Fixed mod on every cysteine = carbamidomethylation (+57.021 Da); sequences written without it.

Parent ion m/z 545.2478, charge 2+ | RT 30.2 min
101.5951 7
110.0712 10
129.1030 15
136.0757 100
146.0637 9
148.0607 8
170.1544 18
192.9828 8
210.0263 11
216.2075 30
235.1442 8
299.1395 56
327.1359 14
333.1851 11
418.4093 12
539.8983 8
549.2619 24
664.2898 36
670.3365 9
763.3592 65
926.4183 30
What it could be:
1) YYVDSEGTR, firm
Modifications: none; Theoretical neutral mass: 1088.4775 Da; Error: +3.3 ppm; Observed mass: 1088.481 Da; Specificity: one end was not made by the enzyme; Order not shown by the fragments: S5-E6, G7-R9
Marked peaks: 136.0757 (Imm-Y) | 763.3592 (y7) | 299.1395 (a2) | 664.2898 (y6) | 926.4183 (y8) | 549.2619 (y5) | 327.1359 (b2) | 333.1851 (y3)

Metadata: Cleaved with trypsin. Spectra were recorded on Q Exactive using HCD fragmentation.